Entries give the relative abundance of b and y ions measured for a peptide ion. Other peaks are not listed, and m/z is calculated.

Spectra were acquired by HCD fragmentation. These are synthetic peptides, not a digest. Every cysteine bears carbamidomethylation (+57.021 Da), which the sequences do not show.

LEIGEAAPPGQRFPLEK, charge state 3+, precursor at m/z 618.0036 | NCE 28
147.113 44 y1
243.134 999 b2
276.155 29 y2
356.218 62 b3
413.239 29 b4
486.292 36 y4
536.301 52 y9(2+)
542.282 27 b5
584.827 971 y10(2+)
610.325 6 b12(2+)
613.319 23 b6
620.346 305 y11(2+)
633.361 18 y5
655.864 323 y12(2+)
684.356 18 b7
720.386 181 y13(2+)
748.896 934 y14(2+)
789.462 8 y6
805.438 639 y15(2+)
869.960 78 y16(2+)
878.462 19 b9
974.542 12 y8
1071.595 62 y9
1168.647 176 y10
1239.684 13 y11
1463.764 6 b14

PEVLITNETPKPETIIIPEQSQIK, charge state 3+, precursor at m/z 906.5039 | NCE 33
147.113 43 y1
227.103 802 b2
260.197 48 y2
326.171 783 b3
388.255 38 y3
415.224 56 y7(2+)
439.255 414 b4
475.287 83 y4
552.339 99 b5
603.346 87 y5
635.374 16 y11(2+)
653.387 44 b6
732.389 36 y6
748.422 28 y13(2+)
767.430 43 b7
829.441 999 y7
831.951 17 b15(2+)
860.996 71 y15(2+)
888.493 16 b16(2+)
896.472 50 b8
911.520 34 y16(2+)
942.525 214 y8
997.520 52 b9
1033.062 45 y18(2+)
1055.609 143 y9
1083.586 151 y19(2+)
1140.128 90 y20(2+)
1168.694 33 y10
1196.670 76 y21(2+)
1222.668 14 b11
1246.205 40 y22(2+)
1269.741 36 y11
1310.726 35 y23(2+)
1319.721 17 b12
1495.837 153 y13
1662.895 27 b15
1720.984 35 y15
1775.979 12 b16

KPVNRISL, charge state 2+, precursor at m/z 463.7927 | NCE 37
132.102 26 y1
219.134 27 y2
220.137 3 b4(2+)
226.155 20 b2
298.187 10 b5(2+)
325.223 8 b3
332.218 10 y3
398.245 14 b7(2+)
399.745 64 y7(2+)
488.319 27 y4
595.367 5 b5
602.362 237 y5
701.430 340 y6
798.483 999 y7

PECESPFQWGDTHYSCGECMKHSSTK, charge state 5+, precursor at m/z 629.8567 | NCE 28
147.113 89 y1
227.103 64 b2
248.160 42 y2
387.133 81 b3
422.225 38 y4
516.176 97 b4
559.283 113 y5
571.238 89 y14(3+)
603.208 600 b5
604.920 145 y15(3+)
643.263 64 y16(3+)
662.270 568 y17(3+)
700.261 127 b6
706.292 107 y12(2+)
724.296 999 y18(3+)
766.982 94 y19(3+)
787.823 130 y13(2+)
818.419 51 y7
847.329 150 b7
848.356 89 y21(3+)
856.353 75 y14(2+)
906.877 62 y15(2+)
975.388 77 b8
992.901 101 y17(2+)
1085.941 77 y18(2+)

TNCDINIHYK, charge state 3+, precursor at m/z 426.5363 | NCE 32
147.113 281 y1
216.098 405 b2
224.121 76 y3(2+)
280.663 73 y4(2+)
310.176 817 y2
337.685 151 y5(2+)
376.129 46 b3
394.227 234 y6(2+)
447.235 999 y3
451.740 116 y7(2+)
491.155 155 b4
531.755 115 y8(2+)
560.319 379 y4
604.240 17 b5
674.362 862 y5
787.446 377 y6
902.473 231 y7
1062.504 17 y8